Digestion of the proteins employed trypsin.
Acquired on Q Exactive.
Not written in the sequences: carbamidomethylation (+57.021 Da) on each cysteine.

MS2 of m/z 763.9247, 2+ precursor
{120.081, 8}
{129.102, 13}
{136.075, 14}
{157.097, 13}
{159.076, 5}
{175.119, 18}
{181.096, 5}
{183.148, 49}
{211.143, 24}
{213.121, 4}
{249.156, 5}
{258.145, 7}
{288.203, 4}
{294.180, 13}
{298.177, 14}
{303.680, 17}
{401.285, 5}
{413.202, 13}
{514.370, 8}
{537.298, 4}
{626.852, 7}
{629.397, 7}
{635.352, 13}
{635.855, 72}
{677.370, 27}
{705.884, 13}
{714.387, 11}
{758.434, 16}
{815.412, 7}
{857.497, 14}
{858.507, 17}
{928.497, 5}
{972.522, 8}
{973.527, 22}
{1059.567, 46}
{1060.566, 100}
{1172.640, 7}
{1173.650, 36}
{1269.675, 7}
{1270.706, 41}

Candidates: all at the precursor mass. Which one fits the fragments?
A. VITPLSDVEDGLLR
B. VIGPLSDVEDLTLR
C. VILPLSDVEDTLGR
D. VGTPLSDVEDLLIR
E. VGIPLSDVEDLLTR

Pick D, VGTPLSDVEDLLIR.

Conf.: very high
Interpreted peaks: 129.102 [a2]; 157.097 [b2]; 175.119 [y1]; 258.145 [b3]; 288.203 [y2]; 298.177 [int. PLS]; 401.285 [y3]; 413.202 [int. PLSD]; 514.370 [y4]; 537.298 [b6-H2O]; 626.852 [y11-NH3²⁺]; 629.397 [y5]; 635.352 [y11²⁺]; 677.370 [y12-NH3²⁺]; 705.884 [y13-NH3²⁺]; 714.387 [y13²⁺]; 758.434 [y6]; 857.497 [y7]; 972.522 [y8]; 1059.567 [y9]; 1172.640 [y10]